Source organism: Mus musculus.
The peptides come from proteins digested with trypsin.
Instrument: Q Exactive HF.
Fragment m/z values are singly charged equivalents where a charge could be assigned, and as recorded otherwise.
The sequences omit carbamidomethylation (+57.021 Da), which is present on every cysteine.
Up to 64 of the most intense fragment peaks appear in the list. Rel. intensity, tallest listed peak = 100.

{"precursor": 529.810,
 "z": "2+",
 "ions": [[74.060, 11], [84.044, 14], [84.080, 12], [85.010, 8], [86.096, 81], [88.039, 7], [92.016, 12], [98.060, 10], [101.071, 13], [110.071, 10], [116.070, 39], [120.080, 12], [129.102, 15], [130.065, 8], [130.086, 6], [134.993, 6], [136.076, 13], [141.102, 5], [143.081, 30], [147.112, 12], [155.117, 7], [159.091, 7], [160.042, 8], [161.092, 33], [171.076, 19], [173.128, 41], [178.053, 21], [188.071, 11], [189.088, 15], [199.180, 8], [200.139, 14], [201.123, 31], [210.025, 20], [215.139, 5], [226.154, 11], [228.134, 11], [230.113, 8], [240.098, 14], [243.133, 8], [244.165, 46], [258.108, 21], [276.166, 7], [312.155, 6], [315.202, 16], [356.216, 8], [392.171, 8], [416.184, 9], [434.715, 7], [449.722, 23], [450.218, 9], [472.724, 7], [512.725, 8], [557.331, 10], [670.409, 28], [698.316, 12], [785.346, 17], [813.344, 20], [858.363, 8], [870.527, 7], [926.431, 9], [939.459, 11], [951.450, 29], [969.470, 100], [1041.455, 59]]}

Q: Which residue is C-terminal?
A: K, lysine.

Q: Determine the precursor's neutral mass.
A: It comes to 1057.605 Da, via (m/z − 1.00728) × 2.

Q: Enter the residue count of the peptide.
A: Residue count: 10.

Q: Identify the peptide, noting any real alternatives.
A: STSLLELAPK, almost certain

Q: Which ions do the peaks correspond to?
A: 147.112 is y1; 244.165 is y2; 315.202 is y3; 557.331 is y5; 670.409 is y6; 870.527 is y8; 189.088 is b2; 129.102 is y1-H2O; 130.086 is y1-NH3; 226.154 is y2-H2O; 171.076 is b2-H2O; 258.108 is b3-H2O; 161.092 is a2; 356.216 is LLE internal; 74.060 is imm(T); 84.044 is imm(E-H2O); 84.080 is imm(K-NH3); 86.096 is imm(L/I)

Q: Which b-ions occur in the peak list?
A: b2.